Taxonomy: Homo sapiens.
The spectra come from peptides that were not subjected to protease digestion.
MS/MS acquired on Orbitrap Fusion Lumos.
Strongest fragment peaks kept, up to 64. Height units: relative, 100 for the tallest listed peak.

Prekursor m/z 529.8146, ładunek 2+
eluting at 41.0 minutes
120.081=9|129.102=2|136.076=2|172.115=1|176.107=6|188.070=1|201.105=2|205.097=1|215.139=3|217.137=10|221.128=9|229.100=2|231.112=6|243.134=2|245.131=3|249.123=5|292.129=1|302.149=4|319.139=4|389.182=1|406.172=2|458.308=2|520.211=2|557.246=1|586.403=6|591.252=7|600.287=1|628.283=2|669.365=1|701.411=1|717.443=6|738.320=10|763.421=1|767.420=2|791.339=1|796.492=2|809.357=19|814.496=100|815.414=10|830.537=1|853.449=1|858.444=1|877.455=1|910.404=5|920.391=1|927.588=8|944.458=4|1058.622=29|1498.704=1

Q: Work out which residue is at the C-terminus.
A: Leucine or isoleucine, written L/I.

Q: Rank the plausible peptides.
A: MLPMKVRAL, 99%

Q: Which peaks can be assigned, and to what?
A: 201.105 internal PM-CO, 217.137 a2, 229.100 internal PM, 245.131 b2, 458.308 y4, 586.403 y5, 717.443 y6, 814.496 y7, 927.588 y8, 1058.622 parent
Looks chimeric with: FTAFANSHY (2+), giving 249.123 b2, 319.139 y2, 406.172 y3, 520.211 y4, 591.252 y5, 738.320 y6, 809.357 y7, 910.404 y8